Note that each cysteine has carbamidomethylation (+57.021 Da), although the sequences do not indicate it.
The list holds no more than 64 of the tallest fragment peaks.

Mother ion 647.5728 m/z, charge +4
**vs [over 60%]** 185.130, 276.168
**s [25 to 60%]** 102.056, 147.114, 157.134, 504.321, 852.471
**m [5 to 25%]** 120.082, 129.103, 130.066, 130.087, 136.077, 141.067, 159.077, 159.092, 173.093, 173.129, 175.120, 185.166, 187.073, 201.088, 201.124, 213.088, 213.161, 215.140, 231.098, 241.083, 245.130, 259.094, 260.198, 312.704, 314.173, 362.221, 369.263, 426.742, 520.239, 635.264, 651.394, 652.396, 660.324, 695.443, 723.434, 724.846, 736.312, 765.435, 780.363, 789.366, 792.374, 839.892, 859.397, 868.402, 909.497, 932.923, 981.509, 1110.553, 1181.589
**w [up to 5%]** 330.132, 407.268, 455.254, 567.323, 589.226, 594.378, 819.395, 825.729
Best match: IVRPWAEGTEEGARWLTDEDTR
Confidence: high
Modifications: none
Calculated mass: 2586.2463 Da
Precursor mass error: +6.1 ppm
Bond coverage: 14 of 21
Source protein: Protein OS-9 (OS9, Q13438)
Residues: 595-616
Species: Homo sapiens
Neutral mass: 2586.262 Da
Order not fixed by the main ion series: I1-V2, P4-W5, G12-L16, E19-D20
Peak annotations: 276.168: y2 | 852.471: b7 | 102.056: Imm-E | 724.846: y12^2+ | 185.166: a2 | 660.324: y11^2+ | 723.434: b6 | 201.088: internal AE | 789.366: y13^2+ | 652.396: b5 | 868.402: y15^2+ | 369.263: b3 | 520.239: y4 | 736.312: y6 | 259.094: internal EE | 173.093: internal AE-CO | 909.497: b8 | 213.161: b2 | 241.083: internal EE-H2O | 231.098: internal TE | 175.120: y1 | 859.397: y15-H2O^2+ | 159.077: internal GT | 159.092: Imm-W | 792.374: y20^3+ | 187.073: internal EG | 362.221: b6^2+ | 635.264: y5 | 695.443: a6 | 141.067: internal GT-H2O | 839.892: y14^2+ | 426.742: b7^2+ | 932.923: y16^2+ | 780.363: y13-H2O^2+ | 213.088: internal TE-H2O | 215.140: internal LT | 455.254: b8^2+

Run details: Sample organism: Homo sapiens. Recorded for this sample: method: Q Exactive, LC-MS/MS. For digestion, trypsin was used. Spectra were acquired by HCD fragmentation.